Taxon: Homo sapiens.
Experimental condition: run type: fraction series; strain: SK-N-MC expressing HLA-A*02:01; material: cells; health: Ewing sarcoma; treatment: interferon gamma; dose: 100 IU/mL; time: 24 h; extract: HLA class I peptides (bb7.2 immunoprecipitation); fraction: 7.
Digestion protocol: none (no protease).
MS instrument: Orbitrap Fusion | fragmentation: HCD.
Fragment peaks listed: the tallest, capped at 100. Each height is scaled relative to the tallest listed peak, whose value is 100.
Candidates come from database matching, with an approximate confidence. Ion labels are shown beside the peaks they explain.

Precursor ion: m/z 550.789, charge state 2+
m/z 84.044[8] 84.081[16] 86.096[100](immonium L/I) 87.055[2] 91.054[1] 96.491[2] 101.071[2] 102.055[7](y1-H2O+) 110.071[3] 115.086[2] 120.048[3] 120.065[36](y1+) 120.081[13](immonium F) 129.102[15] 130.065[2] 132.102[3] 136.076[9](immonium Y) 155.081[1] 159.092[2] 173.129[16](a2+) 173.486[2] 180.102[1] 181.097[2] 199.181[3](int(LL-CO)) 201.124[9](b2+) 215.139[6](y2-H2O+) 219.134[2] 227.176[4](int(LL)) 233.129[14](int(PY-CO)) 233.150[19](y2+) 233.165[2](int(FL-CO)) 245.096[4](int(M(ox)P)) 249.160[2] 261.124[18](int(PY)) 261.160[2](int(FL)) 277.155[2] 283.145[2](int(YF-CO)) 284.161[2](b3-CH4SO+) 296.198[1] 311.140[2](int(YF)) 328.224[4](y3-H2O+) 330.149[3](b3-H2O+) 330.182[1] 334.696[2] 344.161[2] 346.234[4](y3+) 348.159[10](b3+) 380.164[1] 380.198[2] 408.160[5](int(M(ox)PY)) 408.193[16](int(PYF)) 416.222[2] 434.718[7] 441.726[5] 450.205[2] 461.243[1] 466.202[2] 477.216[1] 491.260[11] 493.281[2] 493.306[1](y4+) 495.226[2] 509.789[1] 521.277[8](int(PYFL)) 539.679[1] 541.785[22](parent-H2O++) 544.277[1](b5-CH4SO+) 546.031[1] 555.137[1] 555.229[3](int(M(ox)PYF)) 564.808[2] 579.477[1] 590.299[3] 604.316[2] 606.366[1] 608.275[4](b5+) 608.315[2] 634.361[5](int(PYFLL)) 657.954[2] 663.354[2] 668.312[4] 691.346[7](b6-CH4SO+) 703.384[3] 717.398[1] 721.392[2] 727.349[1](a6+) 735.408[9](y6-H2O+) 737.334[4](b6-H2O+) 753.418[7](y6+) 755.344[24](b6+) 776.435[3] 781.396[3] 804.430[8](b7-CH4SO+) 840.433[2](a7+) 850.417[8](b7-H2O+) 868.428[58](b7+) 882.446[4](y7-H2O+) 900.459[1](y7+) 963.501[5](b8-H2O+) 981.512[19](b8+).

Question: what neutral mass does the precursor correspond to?
Take the m/z, subtract 1.00728, multiply what remains by 2, and you get 1099.563 Da.

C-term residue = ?
Threonine, T.

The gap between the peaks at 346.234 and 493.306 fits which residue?
A residue mass of 147.068, that of phenylalanine (F), matches the observed gap of 147.072.

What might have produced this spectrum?
SLM(ox)PYFLLT
Probability: 0.99